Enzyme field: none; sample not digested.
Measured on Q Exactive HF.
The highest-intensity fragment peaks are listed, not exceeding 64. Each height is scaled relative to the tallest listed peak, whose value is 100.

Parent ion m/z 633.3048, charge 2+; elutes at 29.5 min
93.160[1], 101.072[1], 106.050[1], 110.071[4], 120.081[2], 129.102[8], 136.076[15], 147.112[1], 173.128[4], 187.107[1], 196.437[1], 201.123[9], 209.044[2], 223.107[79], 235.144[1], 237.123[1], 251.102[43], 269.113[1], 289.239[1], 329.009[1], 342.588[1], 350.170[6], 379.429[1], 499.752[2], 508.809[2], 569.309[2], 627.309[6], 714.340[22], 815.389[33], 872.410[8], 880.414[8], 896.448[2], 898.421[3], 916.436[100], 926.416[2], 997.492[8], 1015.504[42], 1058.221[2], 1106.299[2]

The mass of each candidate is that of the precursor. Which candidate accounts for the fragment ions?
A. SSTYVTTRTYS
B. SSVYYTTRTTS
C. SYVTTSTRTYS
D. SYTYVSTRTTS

C, that is, SYVTTSTRTYS.

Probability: 99%
Fragment ions:
| m/z | ion |
|---|---|
| 106.050 | y1 |
| 136.076 | immonium Y |
| 173.128 | internal-VT-CO |
| 201.123 | internal-VT |
| 223.107 | a2 |
| 251.102 | b2 |
| 269.113 | y2 |
| 350.170 | b3 |
| 627.309 | y5 |
| 714.340 | y6 |
| 815.389 | y7 |
| 896.448 | b8 |
| 898.421 | y8-H2O |
| 916.436 | y8 |
| 997.492 | b9 |
| 1015.504 | y9 |